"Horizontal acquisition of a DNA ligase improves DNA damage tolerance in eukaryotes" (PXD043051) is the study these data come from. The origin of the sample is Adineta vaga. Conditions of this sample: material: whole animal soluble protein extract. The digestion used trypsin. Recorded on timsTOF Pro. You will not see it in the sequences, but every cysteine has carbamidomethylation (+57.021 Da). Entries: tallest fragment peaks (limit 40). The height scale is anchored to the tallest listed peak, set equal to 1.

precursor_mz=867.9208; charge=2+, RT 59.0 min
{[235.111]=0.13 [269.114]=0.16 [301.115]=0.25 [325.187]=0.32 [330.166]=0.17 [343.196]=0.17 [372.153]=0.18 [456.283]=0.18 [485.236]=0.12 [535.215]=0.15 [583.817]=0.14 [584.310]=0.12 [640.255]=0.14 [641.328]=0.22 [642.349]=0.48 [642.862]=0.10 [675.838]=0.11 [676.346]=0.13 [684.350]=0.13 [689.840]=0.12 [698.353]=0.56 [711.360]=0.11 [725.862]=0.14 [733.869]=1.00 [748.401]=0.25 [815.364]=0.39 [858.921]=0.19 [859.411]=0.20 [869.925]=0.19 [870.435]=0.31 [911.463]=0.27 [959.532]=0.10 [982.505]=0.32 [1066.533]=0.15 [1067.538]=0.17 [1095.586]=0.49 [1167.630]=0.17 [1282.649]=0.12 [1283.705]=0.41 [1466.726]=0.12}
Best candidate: TEVAPHLYAIADNAYS (almost certain)
Molecular formula: C78H115N19O26 | Theoretical neutral mass: 1733.8261 Da | Error: +0.6 ppm | Bonds covered: 9 of 15 | Precursor neutral mass: 1733.827 Da | Cleavage: one end was not made by the enzyme | Order not shown by the fragments: T1-V3, A4-L7, Y15-S16
What each peak is: y2 269.114; y6 640.255; b3 330.166; b7 748.401; b8 911.463; b9 982.505; b10 1095.586; b11++ 583.817; b12++ 641.328; b13++ 698.353; b14 1466.726; b14++ 733.869; b13-NH3++ 689.840; parent-H2O++ 858.921; parent-NH3++ 859.411; int ADN 301.115; int ADNA 372.153